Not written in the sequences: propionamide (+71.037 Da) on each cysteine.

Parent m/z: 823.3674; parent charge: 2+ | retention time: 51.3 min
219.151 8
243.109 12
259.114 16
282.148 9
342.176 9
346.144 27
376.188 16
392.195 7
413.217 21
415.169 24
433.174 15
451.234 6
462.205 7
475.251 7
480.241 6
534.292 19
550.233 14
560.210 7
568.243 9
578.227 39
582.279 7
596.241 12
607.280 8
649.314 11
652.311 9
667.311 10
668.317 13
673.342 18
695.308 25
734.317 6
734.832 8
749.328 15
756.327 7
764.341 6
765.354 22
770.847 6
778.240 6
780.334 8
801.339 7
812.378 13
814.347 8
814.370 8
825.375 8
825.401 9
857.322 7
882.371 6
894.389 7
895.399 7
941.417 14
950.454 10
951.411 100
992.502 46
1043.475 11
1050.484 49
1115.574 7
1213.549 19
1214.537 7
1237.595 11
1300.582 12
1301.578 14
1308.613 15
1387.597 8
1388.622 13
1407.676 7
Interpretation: (fo)-MVSSYVGENAEFER
Confidence: strong
Modifications: formylation on the N-terminus
Chemical formula: C70H104N18O26S
Calculated mass: 1644.7090 Da
Intensity explained: 50%
Bonds covered: 8 of 13
From protein: Succinyl-CoA:3-ketoacid coenzyme A transferase 1, mitochondrial (OXCT1, P55809)
Observed mass: 1644.720 Da
Residues whose order the peaks leave open: M1-V2, N9-E11, F12-R14
Matched peaks: 259.114 is b2, 346.144 is b3, 415.169 is b4-H2O, 433.174 is b4, 451.234 is y3, 568.243 is a5, 578.227 is b5-H2O, 596.241 is b5, 607.280 is y10++, 667.311 is a6, 695.308 is b6, 734.317 is b7-H2O, 734.832 is y13-H2O++, 765.354 is y6, 814.347 is precursor-H2O++, 894.389 is y7, 895.399 is y7 isotope, 951.411 is y8, 1050.484 is y9, 1213.549 is y10, 1300.582 is y11, 1301.578 is y11 isotope, 1387.597 is y12

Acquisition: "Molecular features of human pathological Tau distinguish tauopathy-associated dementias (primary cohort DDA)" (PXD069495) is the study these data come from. The biological source of the sample is Homo sapiens. Sample conditions: material: cerebral cortex; clinical group: chronic traumatic encephalopathy; extract: sarkosyl-insoluble fraction. The peptides come from proteins digested with trypsin. MS used: timsTOF Pro.